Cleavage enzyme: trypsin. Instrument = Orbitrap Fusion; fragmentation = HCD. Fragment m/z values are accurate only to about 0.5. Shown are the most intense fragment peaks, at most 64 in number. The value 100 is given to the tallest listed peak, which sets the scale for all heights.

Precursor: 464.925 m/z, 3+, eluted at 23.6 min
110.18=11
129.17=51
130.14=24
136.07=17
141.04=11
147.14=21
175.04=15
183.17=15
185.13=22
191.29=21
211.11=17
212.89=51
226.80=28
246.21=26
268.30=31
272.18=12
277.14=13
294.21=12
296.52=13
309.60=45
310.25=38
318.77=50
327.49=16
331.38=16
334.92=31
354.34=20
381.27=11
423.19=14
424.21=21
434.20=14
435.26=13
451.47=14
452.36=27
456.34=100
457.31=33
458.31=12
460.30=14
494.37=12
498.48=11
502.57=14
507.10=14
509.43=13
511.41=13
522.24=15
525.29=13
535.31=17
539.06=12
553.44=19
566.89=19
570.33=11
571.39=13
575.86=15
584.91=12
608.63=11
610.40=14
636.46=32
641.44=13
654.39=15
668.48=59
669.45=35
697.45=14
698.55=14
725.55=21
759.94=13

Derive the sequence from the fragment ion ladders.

At charge 3+, a precursor m/z of 464.925 gives a neutral mass of 1391.753 Da.

y ladder (C-terminus first), start = water + proton (19.018):
y1 147.14: +128.12 = K/Q
y2 246.21: +99.07 = V
y4 456.34: +210.13 = a gap that could be L/I + P
y5 571.39: +115.05 = D
y6 668.48: +97.09 = P
Going from the last y ion to the whole peptide (MH+): 724.28 = residues not identified by this step

In the b series, reading runs from the N-terminus and begins at a proton (1.007):
b2 294.21: +293.20 = a gap that could be H + R
b3 381.27: +87.06 = S
b4 452.36: +71.09 = A
b6 654.39: +202.03 = a gap that could be A + M, or C + V, or D + S, or T + T

b 654.39 plus y 668.48 differs from the neutral mass plus two protons by 70.90 = A

Putting the steps together: (293.20 Da)SA(202.03 Da)APD(210.13 Da)V(K/Q). This is not a full sequence.

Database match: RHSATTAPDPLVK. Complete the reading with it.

RH weighs 293.160, for the gap of 293.20.
TT weighs 202.095, for the gap of 202.03.
PL weighs 210.137, for the gap of 210.13.
Calculated mass 1391.752 Da; observed 1391.753 Da.

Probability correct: 99%
Matched peaks: 456.34 is y4, 668.48 is y6, 129.17 is a1 or y1-18, 318.77 is b6-18^2, 457.31 is y4 isotope, 334.92 is y6^2, 226.80 is b4^2, 452.36 is b4, 246.21 is y2, 147.14 is y1, 191.29 is b3^2, 553.44 is b5 or y5-18, 535.31 is b5-18, 654.39 is b6, 507.10 is y10^2, 571.39 is y5, 294.21 is b2, 381.27 is b3, 110.18 is immonium H